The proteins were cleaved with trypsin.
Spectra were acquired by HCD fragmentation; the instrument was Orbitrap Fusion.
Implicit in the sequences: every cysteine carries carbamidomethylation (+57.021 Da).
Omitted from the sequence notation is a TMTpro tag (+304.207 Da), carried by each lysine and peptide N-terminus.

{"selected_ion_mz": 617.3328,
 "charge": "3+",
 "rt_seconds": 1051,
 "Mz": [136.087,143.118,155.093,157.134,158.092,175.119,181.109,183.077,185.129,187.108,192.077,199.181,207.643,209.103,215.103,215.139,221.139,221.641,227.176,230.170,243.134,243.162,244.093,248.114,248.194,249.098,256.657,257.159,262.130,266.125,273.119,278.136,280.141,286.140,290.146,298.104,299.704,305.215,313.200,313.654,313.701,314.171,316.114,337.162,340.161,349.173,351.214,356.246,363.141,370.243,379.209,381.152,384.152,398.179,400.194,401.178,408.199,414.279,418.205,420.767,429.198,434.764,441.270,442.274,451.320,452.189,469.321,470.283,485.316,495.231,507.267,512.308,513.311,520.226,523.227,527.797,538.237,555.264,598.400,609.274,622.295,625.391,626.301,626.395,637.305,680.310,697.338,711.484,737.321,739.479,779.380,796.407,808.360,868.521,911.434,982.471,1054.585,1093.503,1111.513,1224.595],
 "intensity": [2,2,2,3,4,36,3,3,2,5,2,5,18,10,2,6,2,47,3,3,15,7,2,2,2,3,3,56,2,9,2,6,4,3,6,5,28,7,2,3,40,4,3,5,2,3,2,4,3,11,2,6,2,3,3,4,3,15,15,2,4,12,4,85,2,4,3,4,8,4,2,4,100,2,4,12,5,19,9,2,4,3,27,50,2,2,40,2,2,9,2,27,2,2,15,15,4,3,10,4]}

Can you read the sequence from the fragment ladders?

Precursor at m/z 617.3328 and 3+, hence neutral mass 1848.977 Da.

y ladder as read from the C-terminus, with water plus a proton (19.018) as the base:
y1 175.119: +156.101 = R
y2 290.146: +115.027 = D
y3 418.205: +128.059 = Q
y4 555.264: +137.059 = H
y5 626.301: +71.037 = A
y6 697.338: +71.037 = A
y7 796.407: +99.069 = V
y8 911.434: +115.027 = D
y9 982.471: +71.037 = A
y10 1111.513: +129.042 = E
y11 1224.595: +113.082 = L/I
Gap from the last y ion to MH+: 625.39 = an open gap

We read the b series from the N-terminus, starting from a proton (1.007):
b1 442.274: +441.267 = H with the terminal +304.21
b2 513.311: +71.037 = A
b3 626.395: +113.084 = L/I
b4 739.479: +113.084 = L/I
b5 868.521: +129.042 = E
b? 1054.585: +186.064 = a gap that could be W, or A + D, or E + G

The spectrum matches HALLEADVAAHQDR, whose calculated mass is 1848.977 Da. The ladders do not distinguish L from I.

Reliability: secure, 99%
Ion assignments:
157.134: AL-CO internal
158.092: y1-NH3
175.119: y1
181.109: AH-CO internal
185.129: AL internal
187.108: DV-CO internal
199.181: LL-CO internal
209.103: AH internal
215.103: DV internal
215.139: LE-CO internal
221.641: b1++
227.176: LL internal
243.134: LE internal
244.093: QD internal
257.159: b2++
266.125: HQ internal
273.119: y2-NH3
278.136: y4++
280.141: AAH internal
286.140: ADV internal
290.146: y2
298.104: EAD-H2O internal
305.215: cleaved tag
313.654: y5++
313.701: b3++
314.171: LEA internal
316.114: EAD internal
337.162: AHQ internal
349.173: y6++
370.243: b4++
379.209: VAAH internal
381.152: HQD internal
400.194: y3-H2O
401.178: y3-NH3
408.199: AAHQ internal
414.279: a1
418.205: y3
429.198: LEAD internal
434.764: b5++
442.274: b1
452.189: AHQD internal
470.283: b6++
485.316: a2
513.311: b2
527.797: b7++
538.237: y4-NH3
555.264: y4
598.400: a3
609.274: y5-NH3
626.301: y5
626.395: b3
680.310: y6-NH3
697.338: y6
711.484: a4
739.479: b4
779.380: y7-NH3
796.407: y7
868.521: b5
911.434: y8
982.471: y9
1054.585: b7
1093.503: y10-H2O
1111.513: y10
1224.595: y11